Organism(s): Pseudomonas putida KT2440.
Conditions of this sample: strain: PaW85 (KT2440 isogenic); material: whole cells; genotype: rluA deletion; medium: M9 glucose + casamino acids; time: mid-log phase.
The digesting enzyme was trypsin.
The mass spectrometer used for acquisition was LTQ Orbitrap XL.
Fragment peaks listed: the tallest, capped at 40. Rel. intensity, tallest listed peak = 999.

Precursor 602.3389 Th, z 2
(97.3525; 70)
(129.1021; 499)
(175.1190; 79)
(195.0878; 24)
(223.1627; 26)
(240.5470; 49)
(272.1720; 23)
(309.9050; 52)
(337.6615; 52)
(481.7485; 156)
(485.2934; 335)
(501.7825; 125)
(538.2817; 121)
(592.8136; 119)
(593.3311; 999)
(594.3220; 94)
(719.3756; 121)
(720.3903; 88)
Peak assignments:
y1 +R: 175.1190
y2 +P: 272.1720
y4 +GR: 485.2934
y9²⁺: 481.7485
y10²⁺ +I: 538.2817
b7: 719.3756
p-H2O²⁺: 593.3311
Peptide call: KIGPHADGRPR - confident, 99%
Modified residues: none | Elemental formula: C51H86N20O14 | Calculated monoisotopic mass: 1202.6632 Da | Precursor error: +0.0 ppm | Share of listed intensity explained: 61% | Cleavages seen: 5 of 10 | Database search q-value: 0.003 | Source protein: DNA-binding response regulator (PP_4503, Q88EG2) | Residues: 202-212 | Residues the ladder does not order: G3-D7, G8-R9